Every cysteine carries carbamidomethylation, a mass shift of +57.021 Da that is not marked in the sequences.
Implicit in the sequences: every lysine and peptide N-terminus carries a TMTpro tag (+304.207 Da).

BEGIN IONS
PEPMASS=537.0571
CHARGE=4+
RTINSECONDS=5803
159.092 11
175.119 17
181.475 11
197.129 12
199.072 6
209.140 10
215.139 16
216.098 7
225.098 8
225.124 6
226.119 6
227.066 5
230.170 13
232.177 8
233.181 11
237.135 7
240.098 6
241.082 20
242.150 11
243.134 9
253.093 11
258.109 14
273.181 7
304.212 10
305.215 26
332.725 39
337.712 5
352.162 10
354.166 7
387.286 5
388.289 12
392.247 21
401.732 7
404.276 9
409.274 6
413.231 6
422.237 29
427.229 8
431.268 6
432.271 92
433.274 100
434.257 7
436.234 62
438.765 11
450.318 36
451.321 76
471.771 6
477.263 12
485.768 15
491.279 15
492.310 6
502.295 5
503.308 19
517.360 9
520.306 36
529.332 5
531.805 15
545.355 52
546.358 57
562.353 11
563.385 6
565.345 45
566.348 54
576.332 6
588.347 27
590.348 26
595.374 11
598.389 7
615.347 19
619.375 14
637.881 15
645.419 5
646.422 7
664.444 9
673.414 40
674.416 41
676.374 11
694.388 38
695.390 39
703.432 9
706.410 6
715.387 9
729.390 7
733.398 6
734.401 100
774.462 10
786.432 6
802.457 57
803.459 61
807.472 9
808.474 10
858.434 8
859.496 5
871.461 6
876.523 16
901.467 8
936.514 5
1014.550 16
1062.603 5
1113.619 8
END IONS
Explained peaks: 175.119 y1+ +R | 304.212 y2++ +K | 664.444 y3+ +G | 332.725 y3++ | 876.523 y5+ +PD | 438.765 y5++ | 1062.603 y6+ +W | 531.805 y6++ | 588.347 y7++ +I | 637.881 y8++ +V | 706.410 y9++ +H | 392.247 b1+ +S | 520.306 b2+ +Q | 619.375 b3+ +V | 734.401 b4+ +D | 871.461 b5+ +H | 436.234 b5++ | 485.768 b6++ +V | 859.496 y5-NH3+ | 502.295 b2-H2O+ | 427.229 b5-H2O++ | 492.310 a2+ | 352.162 internal VDH | 159.092 immonium W | 305.215 tag ion
Candidate peptides:
- SQVDHVIWPDGKR (prob. 0.99)
Modified residues: only the fixed ones | Calculated mass: 2144.1988 Da | Neutral mass: 2144.199 Da
Another precursor seems to contribute: QLQELEDK/3 at m/z 537.65, with 451.321 y1+ | 546.358 b2+ | 566.348 y2+ | 674.416 b3+ | 695.390 y3+ | 803.459 b4+ | 808.474 y4+

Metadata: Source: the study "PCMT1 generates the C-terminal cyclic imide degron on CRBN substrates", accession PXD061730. The study covers Homo sapiens and Mus musculus. Recorded for this sample: run type: fraction series; material: hippocampus; tmt channels: wild type and Crbn knockout mice (4 each); fraction: 14. Proteins were proteolysed with trypsin. Mass spectrometer Orbitrap Eclipse, fragmentation HCD.